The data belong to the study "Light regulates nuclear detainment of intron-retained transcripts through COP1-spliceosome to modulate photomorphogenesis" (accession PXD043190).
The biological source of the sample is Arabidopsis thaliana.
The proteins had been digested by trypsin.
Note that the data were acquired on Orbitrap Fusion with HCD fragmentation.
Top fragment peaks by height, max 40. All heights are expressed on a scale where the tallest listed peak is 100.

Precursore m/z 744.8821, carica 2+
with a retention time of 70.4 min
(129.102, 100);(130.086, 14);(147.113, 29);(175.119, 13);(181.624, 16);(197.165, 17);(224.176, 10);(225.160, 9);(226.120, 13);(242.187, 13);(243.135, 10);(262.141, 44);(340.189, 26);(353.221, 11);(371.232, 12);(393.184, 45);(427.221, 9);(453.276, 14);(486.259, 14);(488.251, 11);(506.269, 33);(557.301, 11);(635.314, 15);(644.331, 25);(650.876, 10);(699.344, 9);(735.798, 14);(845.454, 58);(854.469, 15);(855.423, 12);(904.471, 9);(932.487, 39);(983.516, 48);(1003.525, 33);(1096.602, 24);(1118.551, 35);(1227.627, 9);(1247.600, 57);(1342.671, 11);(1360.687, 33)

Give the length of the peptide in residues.
Residues: 13.

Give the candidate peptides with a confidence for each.
KLEDASPLEIMDK
Assignment confidence: almost certain

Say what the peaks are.
129.102 = y(1)-H2O; 845.454 = y(7); 1247.600 = y(11); 983.516 = b(9); 393.184 = y(3); 262.141 = y(2); 932.487 = y(8); 1118.551 = y(10); 1360.687 = y(12); 1003.525 = y(9); 506.269 = y(4); 147.113 = y(1); 340.189 = internal PLE; 644.331 = b(6); 1096.602 = b(10); 854.469 = b(8); 635.314 = y(5); 453.276 = internal PLEI; 130.086 = y(1)-NH3; 486.259 = b(4); 242.187 = b(2); 371.232 = b(3); 1342.671 = b(12); 353.221 = b(3)-H2O; 557.301 = b(5); 243.135 = internal LE; 224.176 = b(2)-H2O; 427.221 = internal SPLE; 225.160 = b(2)-NH3; 1227.627 = b(11); 699.344 = internal PLEIMD

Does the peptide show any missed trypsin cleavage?
Missed cleavage count: 1; located after K1.

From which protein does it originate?
5'-adenylylsulfate reductase 2, chloroplastic (APR2, P92981), residues 91 to 103 (not unique: other genes encoding it, 4).

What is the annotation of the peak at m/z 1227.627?
m/z 1227.627 represents b(11), namely the first 11 residues (KLEDASPLEIM), charge 1+.